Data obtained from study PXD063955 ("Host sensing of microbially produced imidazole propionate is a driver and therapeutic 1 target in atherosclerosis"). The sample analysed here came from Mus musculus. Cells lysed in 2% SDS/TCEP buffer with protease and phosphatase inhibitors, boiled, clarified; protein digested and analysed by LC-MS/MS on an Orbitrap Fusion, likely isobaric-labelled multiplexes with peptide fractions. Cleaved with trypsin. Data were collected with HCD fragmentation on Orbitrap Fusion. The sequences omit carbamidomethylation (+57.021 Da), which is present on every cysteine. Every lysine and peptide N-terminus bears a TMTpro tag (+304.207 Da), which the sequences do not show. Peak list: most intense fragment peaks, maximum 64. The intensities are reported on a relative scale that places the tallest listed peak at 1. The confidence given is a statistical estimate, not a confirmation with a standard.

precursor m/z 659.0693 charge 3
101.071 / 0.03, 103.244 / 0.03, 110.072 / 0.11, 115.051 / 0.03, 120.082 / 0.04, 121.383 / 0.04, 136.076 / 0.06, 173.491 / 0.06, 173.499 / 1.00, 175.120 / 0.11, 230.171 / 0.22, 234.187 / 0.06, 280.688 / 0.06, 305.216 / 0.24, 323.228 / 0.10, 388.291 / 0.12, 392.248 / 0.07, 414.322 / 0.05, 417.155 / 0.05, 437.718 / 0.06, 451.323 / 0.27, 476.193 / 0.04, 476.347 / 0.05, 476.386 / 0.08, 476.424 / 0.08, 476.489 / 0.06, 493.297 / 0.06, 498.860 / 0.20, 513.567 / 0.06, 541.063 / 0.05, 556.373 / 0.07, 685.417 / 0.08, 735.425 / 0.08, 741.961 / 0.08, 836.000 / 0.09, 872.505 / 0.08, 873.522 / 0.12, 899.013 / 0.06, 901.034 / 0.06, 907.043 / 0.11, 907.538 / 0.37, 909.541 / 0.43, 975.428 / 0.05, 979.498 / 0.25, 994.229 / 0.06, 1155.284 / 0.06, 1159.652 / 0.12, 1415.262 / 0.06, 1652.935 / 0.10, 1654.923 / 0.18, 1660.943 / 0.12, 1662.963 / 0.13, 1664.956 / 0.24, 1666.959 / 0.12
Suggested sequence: STIEEDLKK, leaning, 65% or STLEEDLKK, doubtful, 35%
Leucine and isoleucine cannot be told apart here.
Fragment assignments (first sequence): y1 451.323; b6 979.498; tag ion 305.216; y3^2 498.860; b4 735.425; y6^2 685.417; y7^2 741.961; b1 392.248; y4^2 556.373; b2 493.297